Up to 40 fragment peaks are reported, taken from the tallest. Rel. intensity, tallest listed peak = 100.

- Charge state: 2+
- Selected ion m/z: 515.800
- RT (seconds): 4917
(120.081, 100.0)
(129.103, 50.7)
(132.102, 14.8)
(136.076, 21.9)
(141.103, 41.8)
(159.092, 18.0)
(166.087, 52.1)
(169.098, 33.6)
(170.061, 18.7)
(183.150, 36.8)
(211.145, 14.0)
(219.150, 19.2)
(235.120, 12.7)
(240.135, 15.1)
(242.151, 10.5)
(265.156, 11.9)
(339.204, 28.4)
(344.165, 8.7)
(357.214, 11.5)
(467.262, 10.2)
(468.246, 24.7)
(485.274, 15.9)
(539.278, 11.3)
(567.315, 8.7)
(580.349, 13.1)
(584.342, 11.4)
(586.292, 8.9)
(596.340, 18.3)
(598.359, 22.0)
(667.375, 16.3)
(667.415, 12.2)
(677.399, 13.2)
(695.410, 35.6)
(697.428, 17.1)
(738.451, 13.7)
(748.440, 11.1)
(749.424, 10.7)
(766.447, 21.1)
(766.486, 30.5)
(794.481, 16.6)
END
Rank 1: APLQEKVVF
Certainty: 0.98
Formula: C49H79N11O13
Bonds covered: 5 of 8
Observed mass: 1029.585 Da
Order not shown by the fragments: A1-P2, Q4-K6
What each peak is: 166.087 is y1, 265.156 is y2, 749.424 is y6, 169.098 is b2, 667.375 is b6, 766.447 is b7, 748.440 is b7-H2O, 141.103 is a2, 738.451 is a7, 339.204 is PLQ internal, 357.214 is EKV internal, 468.246 is PLQE internal, 485.274 is QEKV internal, 596.340 is PLQEK internal, 695.410 is PLQEKV internal, 120.081 is immonium F

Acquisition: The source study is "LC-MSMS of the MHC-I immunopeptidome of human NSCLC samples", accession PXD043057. Species sampled: Homo sapiens. Experimental condition: material: lung tumor tissue; clinical group: non-small cell lung carcinoma; extract: MHC class I immunoprecipitation (W6/32), eluted peptides. No protease was added before measurement. Note that the instrument was orbitrap.